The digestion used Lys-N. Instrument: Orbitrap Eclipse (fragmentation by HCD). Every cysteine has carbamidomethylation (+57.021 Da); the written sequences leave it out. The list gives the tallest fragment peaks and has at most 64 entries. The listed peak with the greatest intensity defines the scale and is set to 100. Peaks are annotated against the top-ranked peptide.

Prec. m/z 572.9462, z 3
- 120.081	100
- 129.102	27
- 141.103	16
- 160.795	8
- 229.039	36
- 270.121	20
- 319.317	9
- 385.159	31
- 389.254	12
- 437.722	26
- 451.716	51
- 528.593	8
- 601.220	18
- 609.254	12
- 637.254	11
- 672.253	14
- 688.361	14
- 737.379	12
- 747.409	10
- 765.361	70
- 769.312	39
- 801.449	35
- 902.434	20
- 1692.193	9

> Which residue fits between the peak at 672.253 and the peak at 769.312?
Measured gap 97.059 versus residue mass 97.053: a match to proline (P).

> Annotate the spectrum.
{"120.08": "Imm-F", "270.12": "y2", "385.16": "y7^2", "389.25": "b3", "601.22": "y5", "637.25": "internal-PADSEH", "672.25": "y6", "688.36": "b6", "769.31": "y7", "801.45": "b7"}

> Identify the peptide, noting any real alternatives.
#1 KLFPDSLFPADSEHN - 0.99

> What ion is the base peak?
m/z 120.081: Imm-F, the immonium ion of phenylalanine.

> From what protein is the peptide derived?
Mitogen-activated protein kinase 10 (MAPK10, P53779), residues 311 to 325.

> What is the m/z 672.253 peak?
You are looking at y6 at m/z 672.253, which corresponds to the last 6 residues (ADSEHN), charge 1+.